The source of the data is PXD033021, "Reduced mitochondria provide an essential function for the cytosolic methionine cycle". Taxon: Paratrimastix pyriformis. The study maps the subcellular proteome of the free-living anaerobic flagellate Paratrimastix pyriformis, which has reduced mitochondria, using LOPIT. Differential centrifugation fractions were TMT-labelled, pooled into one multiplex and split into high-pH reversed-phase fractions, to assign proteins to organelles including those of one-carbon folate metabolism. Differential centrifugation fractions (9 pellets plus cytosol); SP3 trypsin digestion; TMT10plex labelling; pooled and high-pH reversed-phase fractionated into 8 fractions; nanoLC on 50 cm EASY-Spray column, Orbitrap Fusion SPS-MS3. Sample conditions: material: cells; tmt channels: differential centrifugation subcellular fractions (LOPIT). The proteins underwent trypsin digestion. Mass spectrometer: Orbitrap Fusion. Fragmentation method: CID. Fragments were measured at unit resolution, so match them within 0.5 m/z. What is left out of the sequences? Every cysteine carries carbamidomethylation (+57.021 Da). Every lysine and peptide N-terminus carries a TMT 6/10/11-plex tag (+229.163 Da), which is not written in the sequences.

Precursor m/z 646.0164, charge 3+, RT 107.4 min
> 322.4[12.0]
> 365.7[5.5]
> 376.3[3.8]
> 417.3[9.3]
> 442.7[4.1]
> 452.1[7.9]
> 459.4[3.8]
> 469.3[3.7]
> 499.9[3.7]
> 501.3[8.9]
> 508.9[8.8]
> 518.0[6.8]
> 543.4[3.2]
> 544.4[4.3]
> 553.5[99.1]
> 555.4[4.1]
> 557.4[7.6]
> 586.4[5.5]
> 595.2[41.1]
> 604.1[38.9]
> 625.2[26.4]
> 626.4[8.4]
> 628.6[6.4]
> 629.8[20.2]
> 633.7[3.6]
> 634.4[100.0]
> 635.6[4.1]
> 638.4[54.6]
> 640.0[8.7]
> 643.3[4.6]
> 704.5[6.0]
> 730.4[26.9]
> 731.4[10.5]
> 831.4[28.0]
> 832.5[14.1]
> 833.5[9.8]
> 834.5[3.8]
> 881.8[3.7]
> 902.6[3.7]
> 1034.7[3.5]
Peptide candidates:
#1 LTLFESNATSPSANVR - 0.99
Modified residues: only the fixed ones
Precursor error: +0.5 ppm
Share of listed intensity explained: 57%
Backbone bonds with an ion: 9 of 15
Measured neutral mass: 1935.027 Da
Order not fixed by the main ion series: L1-L3, P11-S12, A13-R16
Fragment ions:
> 322.4[12.0] y6^2
> 365.7[5.5] y7^2
> 376.3[3.8] ?
> 417.3[9.3] b5^2
> 442.7[4.1] y9-H2O^2
> 452.1[7.9] ?
> 459.4[3.8] y4
> 469.3[3.7] ?
> 499.9[3.7] y10-H2O^2
> 501.3[8.9] ?
> 508.9[8.8] y10^2
> 518.0[6.8] ?
> 543.4[3.2] y11-H2O^2
> 544.4[4.3] b8-H2O^2
> 553.5[99.1] b8^2
> 555.4[4.1] ?
> 557.4[7.6] b3
> 586.4[5.5] ?
> 595.2[41.1] ?
> 604.1[38.9] b9^2
> 625.2[26.4] ?
> 626.4[8.4] ?
> 628.6[6.4] ?
> 629.8[20.2] ?
> 633.7[3.6] ?
> 634.4[100.0] ?
> 635.6[4.1] ?
> 638.4[54.6] b10-H2O^2
> 640.0[8.7] prec-H2O^3
> 643.3[4.6] y6
> 704.5[6.0] b4
> 730.4[26.9] y7
> 731.4[10.5] y7 iso1
> 831.4[28.0] y8
> 832.5[14.1] y8 iso1
> 833.5[9.8] ?
> 834.5[3.8] ?
> 881.8[3.7] ?
> 902.6[3.7] ?
> 1034.7[3.5] b7